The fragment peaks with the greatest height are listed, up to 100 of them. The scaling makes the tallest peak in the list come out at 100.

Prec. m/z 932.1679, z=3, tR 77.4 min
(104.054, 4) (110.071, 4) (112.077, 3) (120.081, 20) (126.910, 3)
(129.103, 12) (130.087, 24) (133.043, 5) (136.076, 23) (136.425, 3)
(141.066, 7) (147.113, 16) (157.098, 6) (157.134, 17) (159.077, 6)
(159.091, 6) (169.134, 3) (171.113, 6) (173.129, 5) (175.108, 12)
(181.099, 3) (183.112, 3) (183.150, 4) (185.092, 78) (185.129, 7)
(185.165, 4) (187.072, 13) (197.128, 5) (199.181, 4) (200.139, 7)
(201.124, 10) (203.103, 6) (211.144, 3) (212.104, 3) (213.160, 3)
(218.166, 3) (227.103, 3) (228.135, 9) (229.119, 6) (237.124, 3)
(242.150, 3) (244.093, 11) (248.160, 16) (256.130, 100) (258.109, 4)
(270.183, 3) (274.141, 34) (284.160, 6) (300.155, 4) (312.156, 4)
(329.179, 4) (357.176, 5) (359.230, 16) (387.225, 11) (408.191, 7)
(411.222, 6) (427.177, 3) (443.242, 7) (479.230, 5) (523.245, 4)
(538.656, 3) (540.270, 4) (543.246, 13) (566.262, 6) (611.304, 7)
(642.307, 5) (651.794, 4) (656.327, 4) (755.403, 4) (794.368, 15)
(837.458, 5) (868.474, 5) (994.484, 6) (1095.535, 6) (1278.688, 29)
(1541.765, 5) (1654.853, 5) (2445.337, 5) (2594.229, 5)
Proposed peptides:
* TTAIIDAGEGLVIFDPSKELLAEYTK | fairly high, 90%
Mods: none
Chemical formula: C127H204N28O42
Precursor error: +4.7 ppm
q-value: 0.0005
Source protein: Phosphoenolpyruvate-protein phosphotransferase (ptsP, A0A0B7H0V0)
Location: 223-248
Residues the ladder does not order: I5-D15, P16-E19
Annotation: 120.081 imm. F, 129.103 y1-H2O, 130.087 y1-NH3, 136.076 imm. Y, 147.113 y1, 157.134 internal AI-CO, 159.077 internal DA-CO, 171.113 internal GL, 175.108 a2, 185.092 b2-H2O, 185.129 internal AI, 185.165 internal LV-CO, 187.072 internal DA, 201.124 internal ID-CO, 203.103 b2, 213.160 internal LV, 229.119 internal ID, 244.093 internal DAG, 248.160 y2, 256.130 b3-H2O, 258.109 internal AGE, 270.183 internal GLV, 274.141 b3, 300.155 internal IDA, 357.176 internal IDAG, 359.230 a4, 387.225 b4, 411.222 y3, 523.245 y4-NH3, 540.270 y4, 611.304 y5, 837.458 y7, 868.474 y15-NH3 2+, 1278.688 y11
Further peaks fit a co-eluting peptide: LTSIEWGAFYDC(+57.02)SGLTSIDLSAC(+57.02)TK, 3+, precursor 932.44. Ions: 408.191 y3, 479.230 y4, 566.262 y5, 794.368 y7, 994.484 y9, 1095.535 y10

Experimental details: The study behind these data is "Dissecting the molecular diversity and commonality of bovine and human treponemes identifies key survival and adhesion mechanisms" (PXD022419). The sample: material: cell pellet. Proteolysis was carried out with trypsin. Instrument = Q Exactive.